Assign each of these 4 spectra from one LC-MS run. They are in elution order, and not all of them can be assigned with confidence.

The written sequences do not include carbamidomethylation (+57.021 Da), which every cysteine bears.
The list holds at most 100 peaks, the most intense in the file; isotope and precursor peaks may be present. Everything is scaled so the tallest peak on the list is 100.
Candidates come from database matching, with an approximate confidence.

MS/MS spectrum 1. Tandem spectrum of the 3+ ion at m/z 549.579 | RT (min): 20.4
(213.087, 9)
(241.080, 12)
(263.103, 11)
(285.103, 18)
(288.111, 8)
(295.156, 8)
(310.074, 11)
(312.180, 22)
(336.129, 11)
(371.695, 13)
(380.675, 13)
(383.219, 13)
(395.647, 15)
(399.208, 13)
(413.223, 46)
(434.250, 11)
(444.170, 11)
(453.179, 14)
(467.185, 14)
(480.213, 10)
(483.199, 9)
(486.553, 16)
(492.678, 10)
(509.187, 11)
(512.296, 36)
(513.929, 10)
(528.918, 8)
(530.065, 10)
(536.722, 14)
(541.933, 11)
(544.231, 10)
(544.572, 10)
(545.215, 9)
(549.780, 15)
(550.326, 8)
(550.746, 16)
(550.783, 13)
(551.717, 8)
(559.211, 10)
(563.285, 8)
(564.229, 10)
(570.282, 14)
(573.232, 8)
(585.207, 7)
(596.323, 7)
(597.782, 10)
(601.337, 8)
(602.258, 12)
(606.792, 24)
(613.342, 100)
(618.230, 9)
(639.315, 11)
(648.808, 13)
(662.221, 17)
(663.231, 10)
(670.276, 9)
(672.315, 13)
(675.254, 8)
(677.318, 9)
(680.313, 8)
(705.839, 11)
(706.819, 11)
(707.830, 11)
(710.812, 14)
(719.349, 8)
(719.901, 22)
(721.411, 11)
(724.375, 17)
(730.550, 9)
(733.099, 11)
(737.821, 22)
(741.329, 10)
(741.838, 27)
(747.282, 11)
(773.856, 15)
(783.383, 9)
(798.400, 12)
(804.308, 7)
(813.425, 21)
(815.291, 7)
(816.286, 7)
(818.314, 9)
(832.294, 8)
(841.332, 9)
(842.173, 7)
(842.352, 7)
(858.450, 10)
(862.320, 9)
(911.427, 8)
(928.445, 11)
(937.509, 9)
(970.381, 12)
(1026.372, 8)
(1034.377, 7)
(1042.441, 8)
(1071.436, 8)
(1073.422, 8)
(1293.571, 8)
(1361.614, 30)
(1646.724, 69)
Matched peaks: 295.156 [y2-NH3], 312.180 [y2], 371.695 [y6^2], 413.223 [y3], 444.170 [b8-H2O^2], 453.179 [b8^2], 512.296 [y4], 559.211 [b10-H2O^2], 596.323 [y5-NH3], 597.782 [y10-H2O^2], 606.792 [y10^2], 613.342 [y5], 680.313 [y11^2], 724.375 [y6-H2O], 737.821 [y12^2], 813.425 [y7], 816.286 [b7-H2O], 911.427 [y8-NH3], 928.445 [y8], 1034.377 [b9], 1071.436 [b10-CH4SO], 1646.724 [p]
Leading candidate: TADM[Oxidation]HFDAETVTHR
Est. probability: 0.99
Monoisotopic mass: 1645.7155 Da

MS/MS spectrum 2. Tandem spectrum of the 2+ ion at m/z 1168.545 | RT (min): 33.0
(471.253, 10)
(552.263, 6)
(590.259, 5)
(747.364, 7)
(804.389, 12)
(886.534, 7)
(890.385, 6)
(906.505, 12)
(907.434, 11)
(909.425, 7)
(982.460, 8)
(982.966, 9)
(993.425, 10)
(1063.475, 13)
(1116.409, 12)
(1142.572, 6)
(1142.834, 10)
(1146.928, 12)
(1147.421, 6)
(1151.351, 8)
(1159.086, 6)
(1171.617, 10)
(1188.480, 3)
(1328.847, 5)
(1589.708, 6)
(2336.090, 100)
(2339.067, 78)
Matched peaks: 747.364 [b7], 804.389 [b8], 890.385 [y8-NH3], 907.434 [y8], 1063.475 [b11], 1589.708 [y16], 2336.090 [p]
Leading candidate: ATSNPYIGDGSPTPAPGDFSQTR
Est. probability: 0.60
Other possibilities: other, 0.40

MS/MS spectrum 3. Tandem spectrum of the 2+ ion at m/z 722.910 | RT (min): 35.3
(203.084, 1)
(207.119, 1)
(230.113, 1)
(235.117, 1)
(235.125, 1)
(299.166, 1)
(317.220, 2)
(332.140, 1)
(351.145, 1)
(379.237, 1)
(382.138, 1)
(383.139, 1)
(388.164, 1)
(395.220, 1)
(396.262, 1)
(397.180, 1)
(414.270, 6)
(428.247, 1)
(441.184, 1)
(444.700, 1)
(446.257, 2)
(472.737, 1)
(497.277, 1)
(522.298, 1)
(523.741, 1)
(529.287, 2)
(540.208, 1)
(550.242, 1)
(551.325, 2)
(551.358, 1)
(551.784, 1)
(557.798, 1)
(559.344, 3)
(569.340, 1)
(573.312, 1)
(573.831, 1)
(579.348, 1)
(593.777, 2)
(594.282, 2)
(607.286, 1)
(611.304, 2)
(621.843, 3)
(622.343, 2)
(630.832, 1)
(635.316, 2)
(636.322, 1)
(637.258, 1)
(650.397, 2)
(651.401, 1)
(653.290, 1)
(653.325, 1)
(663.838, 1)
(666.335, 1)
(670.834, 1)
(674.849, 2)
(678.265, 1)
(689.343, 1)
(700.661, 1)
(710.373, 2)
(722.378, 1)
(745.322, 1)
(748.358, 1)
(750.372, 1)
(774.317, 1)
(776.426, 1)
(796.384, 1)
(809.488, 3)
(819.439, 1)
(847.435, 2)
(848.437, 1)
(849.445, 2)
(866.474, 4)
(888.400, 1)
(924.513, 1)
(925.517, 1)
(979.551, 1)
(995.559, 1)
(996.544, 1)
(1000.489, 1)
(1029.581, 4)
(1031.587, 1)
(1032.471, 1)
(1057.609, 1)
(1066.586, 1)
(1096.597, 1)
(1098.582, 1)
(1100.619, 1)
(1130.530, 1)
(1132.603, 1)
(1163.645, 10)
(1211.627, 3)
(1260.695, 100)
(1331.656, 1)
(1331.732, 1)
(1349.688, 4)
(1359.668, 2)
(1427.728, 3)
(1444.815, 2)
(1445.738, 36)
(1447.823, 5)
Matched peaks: 235.117 [int(HP)], 317.220 [y3], 379.237 [b4], 396.262 [y4-H2O], 414.270 [y4], 551.325 [y5], 551.358 [a6], 573.312 [y11-H2O^2], 579.348 [b6], 611.304 [int(PPSLTD)], 621.843 [y12-H2O^2], 622.343 [y12-H2O^2 isotope], 650.397 [y6], 651.401 [y6 isotope], 849.445 [y8-NH3], 866.474 [y8], 979.551 [y9], 1066.586 [y10], 1163.645 [y11], 1260.695 [y12], 1331.732 [y13], 1444.815 [p]
Leading candidate: LAPPSLTDVHPLGK
Est. probability: 0.99
Monoisotopic mass: 1443.8086 Da

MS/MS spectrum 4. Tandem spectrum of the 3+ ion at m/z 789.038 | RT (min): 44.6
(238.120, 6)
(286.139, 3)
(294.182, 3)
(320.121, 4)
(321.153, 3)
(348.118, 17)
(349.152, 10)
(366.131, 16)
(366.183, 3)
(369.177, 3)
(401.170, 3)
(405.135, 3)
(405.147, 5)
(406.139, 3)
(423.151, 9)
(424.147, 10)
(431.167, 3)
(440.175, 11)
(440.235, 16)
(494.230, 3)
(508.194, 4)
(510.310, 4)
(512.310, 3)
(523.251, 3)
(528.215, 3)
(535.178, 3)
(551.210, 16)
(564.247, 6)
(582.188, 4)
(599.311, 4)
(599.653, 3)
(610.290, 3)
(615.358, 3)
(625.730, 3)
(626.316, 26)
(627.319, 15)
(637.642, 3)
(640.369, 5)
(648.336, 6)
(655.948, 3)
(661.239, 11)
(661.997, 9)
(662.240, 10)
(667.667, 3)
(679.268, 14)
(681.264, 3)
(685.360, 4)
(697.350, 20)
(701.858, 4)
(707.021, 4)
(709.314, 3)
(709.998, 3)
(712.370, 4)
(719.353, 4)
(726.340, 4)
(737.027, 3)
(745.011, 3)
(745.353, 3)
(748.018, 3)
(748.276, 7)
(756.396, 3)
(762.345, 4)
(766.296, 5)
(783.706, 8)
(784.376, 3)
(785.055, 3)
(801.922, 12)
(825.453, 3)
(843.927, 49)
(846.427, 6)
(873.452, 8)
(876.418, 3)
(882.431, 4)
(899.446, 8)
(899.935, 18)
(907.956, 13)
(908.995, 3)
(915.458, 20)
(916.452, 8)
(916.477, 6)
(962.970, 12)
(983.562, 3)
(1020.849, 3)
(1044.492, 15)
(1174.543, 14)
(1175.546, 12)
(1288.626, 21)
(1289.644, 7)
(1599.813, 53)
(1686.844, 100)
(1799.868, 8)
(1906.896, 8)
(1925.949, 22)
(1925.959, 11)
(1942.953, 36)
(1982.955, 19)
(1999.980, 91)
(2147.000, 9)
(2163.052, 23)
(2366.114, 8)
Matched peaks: 286.139 [int(SPT)], 348.118 [b3-H2O], 349.152 [int(YGQ)], 366.131 [b3], 405.135 [b4-H2O], 423.151 [b4], 440.235 [y3], 551.210 [b5], 626.316 [y4], 627.319 [y4 isotope], 679.268 [b6], 685.360 [int(PTLLME)], 697.350 [y5], 766.296 [b7], 843.927 [y14^2], 899.446 [y15-NH3^2], 907.956 [y15^2], 915.458 [y7], 962.970 [y16-H2O^2], 1044.492 [y8], 1288.626 [y10], 1599.813 [y13], 1686.844 [y14], 1925.949 [y16-NH3], 1942.953 [y16], 1982.955 [y17-NH3], 1999.980 [y17], 2163.052 [y18]
Leading candidate: DSYGQQSPTLLMEAFAWHQR
Est. probability: 0.99
Monoisotopic mass: 2364.0957 Da

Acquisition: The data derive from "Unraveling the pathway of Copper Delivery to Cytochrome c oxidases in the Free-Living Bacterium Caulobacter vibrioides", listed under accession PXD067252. The sample derives from Caulobacter vibrioides NA1000. Conditions of this sample: strain: NA1000; material: whole cells. Digestion was done with trypsin. Instrument used: timsTOF Pro.